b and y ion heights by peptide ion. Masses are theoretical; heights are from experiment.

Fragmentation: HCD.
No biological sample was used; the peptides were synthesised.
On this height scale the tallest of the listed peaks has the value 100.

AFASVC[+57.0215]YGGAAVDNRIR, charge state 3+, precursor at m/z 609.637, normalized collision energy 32
* m=175.12 i=7 <y1>
* m=219.11 i=38 <b2>
* m=279.68 i=3 <y4^2+>
* m=290.15 i=10 <b3>
* m=377.18 i=2 <b4>
* m=486.27 i=3 <y9^2+>
* m=514.78 i=19 <y10^2+>
* m=558.35 i=18 <y4>
* m=596.32 i=28 <y11^2+>
* m=676.33 i=87 <y12^2+>
* m=725.86 i=39 <y13^2+>
* m=769.38 i=81 <y14^2+>
* m=804.90 i=100 <y15^2+>
* m=878.43 i=3 <y16^2+>
* m=1028.56 i=1 <y10>

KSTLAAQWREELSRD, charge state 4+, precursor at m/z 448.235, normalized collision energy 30
* m=134.04 i=15 <y1>
* m=216.13 i=5 <b2>
* m=251.16 i=5 <b5^2+>
* m=317.18 i=5 <b3>
* m=374.68 i=7 <y6^2+>
* m=377.18 i=11 <y3>
* m=430.27 i=32 <b4>
* m=452.73 i=9 <y7^2+>
* m=490.26 i=11 <y4>
* m=501.30 i=34 <b5>
* m=545.77 i=100 <y8^2+>
* m=572.34 i=10 <b6>
* m=609.80 i=51 <y9^2+>
* m=645.32 i=56 <y10^2+>
* m=680.83 i=17 <y11^2+>
* m=748.35 i=9 <y6>

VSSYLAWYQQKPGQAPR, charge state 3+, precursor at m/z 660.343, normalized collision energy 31
* m=175.12 i=20 <y1>
* m=187.11 i=30 <b2>
* m=272.17 i=12 <y2>
* m=343.21 i=7 <y3>
* m=505.28 i=8 <y9^2+>
* m=550.29 i=4 <b5>
* m=586.81 i=28 <y10^2+>
* m=625.34 i=100 <y6>
* m=679.85 i=44 <y11^2+>
* m=715.37 i=72 <y12^2+>
* m=753.44 i=23 <y7>
* m=771.91 i=52 <y13^2+>
* m=853.44 i=23 <y14^2+>
* m=854.43 i=6 <b15^2+>
* m=881.50 i=19 <y8>
* m=896.96 i=33 <y15^2+>
* m=940.48 i=39 <y16^2+>
* m=1009.55 i=15 <y9>
* m=1172.62 i=19 <y10>
* m=1358.70 i=6 <y11>

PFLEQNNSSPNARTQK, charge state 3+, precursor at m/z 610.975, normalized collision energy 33
* m=147.11 i=21 <y1>
* m=245.13 i=46 <b2>
* m=358.21 i=22 <b3>
* m=359.20 i=8 <y6^2+>
* m=407.73 i=38 <y7^2+>
* m=451.25 i=8 <y8^2+>
* m=487.26 i=16 <b4>
* m=551.78 i=6 <y10^2+>
* m=608.81 i=6 <y11^2+>
* m=615.31 i=11 <b5>
* m=672.83 i=8 <y12^2+>
* m=717.40 i=10 <y6>
* m=728.35 i=18 <b13^2+>
* m=729.36 i=21 <b6>
* m=737.36 i=30 <y13^2+>
* m=793.90 i=35 <y14^2+>
* m=814.45 i=100 <y7>
* m=843.40 i=8 <b7>
* m=867.43 i=14 <y15^2+>
* m=901.48 i=29 <y8>
* m=988.52 i=14 <y9>

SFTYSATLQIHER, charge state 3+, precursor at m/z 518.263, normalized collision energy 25
* m=175.12 i=4 <y1>
* m=235.11 i=29 <b2>
* m=336.16 i=11 <b3>
* m=398.23 i=4 <y6^2+>
* m=441.22 i=5 <y3>
* m=448.75 i=4 <y7^2+>
* m=484.27 i=11 <y8^2+>
* m=527.79 i=51 <y9^2+>
* m=554.30 i=6 <y4>
* m=609.32 i=50 <y10^2+>
* m=659.84 i=100 <y11^2+>
* m=682.36 i=11 <y5>
* m=795.45 i=6 <y6>
* m=896.49 i=6 <y7>
* m=1054.56 i=15 <y9>

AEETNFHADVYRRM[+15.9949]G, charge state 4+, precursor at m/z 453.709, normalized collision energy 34
* m=201.09 i=75 <b2>
* m=223.07 i=3 <y2>
* m=330.13 i=4 <b3>
* m=349.67 i=3 <y5^2+>
* m=374.18 i=26 <y9^3+>
* m=379.18 i=3 <y3>
* m=399.21 i=62 <y6^2+>
* m=423.20 i=19 <y10^3+>
* m=456.72 i=10 <y7^2+>
* m=461.22 i=14 <y11^3+>
* m=492.24 i=70 <y8^2+>
* m=494.90 i=20 <y12^3+>
* m=560.77 i=100 <y9^2+>
* m=634.30 i=61 <y10^2+>
* m=691.33 i=43 <y11^2+>
* m=741.85 i=20 <y12^2+>
* m=806.37 i=4 <y13^2+>

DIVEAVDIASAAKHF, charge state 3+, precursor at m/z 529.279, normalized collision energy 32
* m=166.09 i=17 <y1>
* m=229.12 i=100 <b2>
* m=303.15 i=29 <y2>
* m=328.19 i=12 <b3>
* m=330.68 i=3 <y6^2+>
* m=366.20 i=3 <y7^2+>
* m=422.74 i=6 <y8^2+>
* m=431.24 i=7 <y3>
* m=457.23 i=4 <b4>
* m=480.25 i=13 <y9^2+>
* m=502.28 i=10 <y4>
* m=528.27 i=9 <b5>
* m=529.79 i=21 <y10^2+>
* m=565.30 i=33 <y11^2+>
* m=573.31 i=11 <y5>
* m=627.33 i=4 <b6>
* m=629.82 i=31 <y12^2+>
* m=642.35 i=2 <b13^2+>
* m=660.35 i=28 <y6>
* m=679.36 i=39 <y13^2+>
* m=731.38 i=47 <y7>
* m=844.47 i=16 <y8>
* m=926.48 i=4 <b9>
* m=959.49 i=37 <y9>
* m=1058.56 i=9 <y10>
* m=1129.60 i=11 <y11>

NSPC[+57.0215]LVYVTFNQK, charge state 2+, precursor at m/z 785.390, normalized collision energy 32
* m=147.11 i=6 <y1>
* m=202.08 i=16 <b2>
* m=275.17 i=10 <y2>
* m=299.14 i=9 <b3>
* m=389.21 i=33 <y3>
* m=459.17 i=5 <b4>
* m=536.28 i=28 <y4>
* m=572.25 i=7 <b5>
* m=637.33 i=68 <y5>
* m=671.32 i=4 <b6>
* m=684.85 i=36 <y11^2+>
* m=728.37 i=1 <y12^2+>
* m=736.40 i=40 <y6>
* m=899.46 i=100 <y7>
* m=998.53 i=55 <y8>
* m=1111.61 i=35 <y9>
* m=1271.65 i=18 <y10>
* m=1368.70 i=17 <y11>

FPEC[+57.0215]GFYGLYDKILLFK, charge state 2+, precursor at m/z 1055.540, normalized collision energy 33
* m=147.11 i=37 <y1>
* m=245.13 i=35 <b2>
* m=294.18 i=100 <y2>
* m=374.17 i=41 <b3>
* m=407.27 i=63 <y3>
* m=520.35 i=40 <y4>
* m=534.20 i=9 <b4>
* m=591.22 i=28 <b5>
* m=738.29 i=20 <b6>
* m=761.53 i=22 <y6>
* m=795.87 i=20 <b13^2+>
* m=852.41 i=20 <b14^2+>
* m=876.56 i=9 <y7>
* m=901.35 i=10 <b7>
* m=982.01 i=31 <y16^2+>
* m=1039.62 i=10 <y8>
* m=1071.46 i=20 <b9>
* m=1209.72 i=35 <y10>
* m=1234.52 i=9 <b10>
* m=1349.55 i=28 <b11>
* m=1372.79 i=21 <y11>
* m=1590.73 i=9 <b13>
* m=1736.91 i=6 <y14>

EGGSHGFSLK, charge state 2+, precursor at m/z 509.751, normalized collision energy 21
* m=147.11 i=65 <y1>
* m=187.07 i=19 <b2>
* m=260.20 i=15 <y2>
* m=331.12 i=15 <b4>
* m=344.69 i=14 <y6^2+>
* m=347.23 i=22 <y3>
* m=388.21 i=9 <y7^2+>
* m=416.72 i=52 <y8^2+>
* m=445.23 i=100 <y9^2+>
* m=468.18 i=25 <b5>
* m=525.21 i=6 <b6>
* m=551.32 i=56 <y5>
* m=672.27 i=14 <b7>
* m=688.38 i=38 <y6>
* m=759.31 i=8 <b8>
* m=832.43 i=15 <y8>
* m=872.39 i=53 <b9>

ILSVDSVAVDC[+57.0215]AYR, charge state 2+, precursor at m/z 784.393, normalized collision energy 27
* m=175.12 i=23 <y1>
* m=227.18 i=46 <b2>
* m=314.21 i=22 <b3>
* m=528.30 i=8 <b5>
* m=569.25 i=20 <y4>
* m=671.31 i=7 <y12^2+>
* m=684.28 i=33 <y5>
* m=783.35 i=36 <y6>
* m=854.38 i=100 <y7>
* m=953.45 i=20 <y8>
* m=1040.48 i=35 <y9>
* m=1155.51 i=66 <y10>
* m=1254.58 i=21 <y11>
* m=1341.61 i=71 <y12>

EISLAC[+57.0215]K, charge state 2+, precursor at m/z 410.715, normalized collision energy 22
* m=147.11 i=5 <y1>
* m=243.13 i=8 <b2>
* m=246.14 i=2 <y4^2+>
* m=289.65 i=23 <y5^2+>
* m=307.14 i=18 <y2>
* m=330.17 i=1 <b3>
* m=346.19 i=1 <y6^2+>
* m=378.18 i=84 <y3>
* m=491.26 i=22 <y4>
* m=578.30 i=100 <y5>
* m=691.38 i=2 <y6>